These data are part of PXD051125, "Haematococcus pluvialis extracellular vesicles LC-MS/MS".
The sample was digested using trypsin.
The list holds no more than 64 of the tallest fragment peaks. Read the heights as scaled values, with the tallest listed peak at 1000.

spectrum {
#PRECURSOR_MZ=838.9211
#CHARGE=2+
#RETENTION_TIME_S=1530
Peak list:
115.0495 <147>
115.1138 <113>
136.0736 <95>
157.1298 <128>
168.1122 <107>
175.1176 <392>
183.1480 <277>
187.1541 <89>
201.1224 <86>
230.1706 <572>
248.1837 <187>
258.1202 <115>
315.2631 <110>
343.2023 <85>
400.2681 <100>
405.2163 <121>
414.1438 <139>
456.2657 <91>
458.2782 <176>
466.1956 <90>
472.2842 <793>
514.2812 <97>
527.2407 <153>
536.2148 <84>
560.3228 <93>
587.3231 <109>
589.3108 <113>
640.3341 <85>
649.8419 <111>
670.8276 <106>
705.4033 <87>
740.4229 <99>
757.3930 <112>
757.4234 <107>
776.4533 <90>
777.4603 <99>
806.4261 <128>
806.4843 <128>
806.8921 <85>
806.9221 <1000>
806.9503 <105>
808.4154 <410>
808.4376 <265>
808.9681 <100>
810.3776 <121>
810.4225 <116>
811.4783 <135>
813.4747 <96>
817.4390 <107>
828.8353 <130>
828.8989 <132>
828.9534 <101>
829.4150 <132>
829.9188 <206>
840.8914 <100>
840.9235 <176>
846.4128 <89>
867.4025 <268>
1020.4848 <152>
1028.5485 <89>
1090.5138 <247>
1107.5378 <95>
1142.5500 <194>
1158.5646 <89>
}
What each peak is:
806.92 → precursor-CH4SO++
472.28 → y4
230.17 → cleaved tag
175.12 → y1
1090.51 → b8
458.28 → b2
587.32 → b3
Ranking: {"[+229.1629]-LDEPTTGM[+15.9949]DPISR": "60%"}
Neutral mass: 1675.828 Da